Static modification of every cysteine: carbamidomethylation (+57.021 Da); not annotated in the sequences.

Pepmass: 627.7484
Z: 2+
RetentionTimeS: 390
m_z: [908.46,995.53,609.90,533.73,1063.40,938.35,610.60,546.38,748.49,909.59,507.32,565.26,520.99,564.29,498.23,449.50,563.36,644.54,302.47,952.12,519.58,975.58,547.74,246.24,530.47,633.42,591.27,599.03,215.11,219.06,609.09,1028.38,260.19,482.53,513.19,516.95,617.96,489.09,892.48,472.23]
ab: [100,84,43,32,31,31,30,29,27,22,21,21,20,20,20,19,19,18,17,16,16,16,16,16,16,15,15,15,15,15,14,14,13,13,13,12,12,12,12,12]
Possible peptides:
#1 GAMSCDNSDAAR [99%]
Mods: only the fixed ones; Molecular formula: C45H75N17O21S2; Monoisotopic mass: 1253.4765 Da; Intensity explained: 39%; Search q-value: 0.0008; Neutral mass: 1253.482 Da; Order taken from the database: G1-M3, N7-D9, A11-R12
Labelled peaks: y2 246.24, b3 260.19, y9 2+ 498.23, b5 507.32, y6 633.42, y7 748.49, y8 908.46, y8 13C 909.59, b9 938.35, y9 995.53

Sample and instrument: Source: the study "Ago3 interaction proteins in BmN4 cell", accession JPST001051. Sample source (organism): Bombyx mori. BmN4 lysate in Co-IP buffer with or without EDTA; anti-Ago3 antibody crosslinked to Protein G Dynabeads; SDS elution; nanoLC-MS/MS on LTQ Orbitrap Velos, positive mode, CID; Sequest HT search against UniProt Bombyx mori. The sample: strain: BmN4; material: cell lysate; extract: anti-Ago3 immunoprecipitate. Proteolysis: trypsin. The instrument was LTQ Orbitrap Velos, and the fragmentation method was CID. Fragment masses are of low resolution, good to about 0.5 m/z.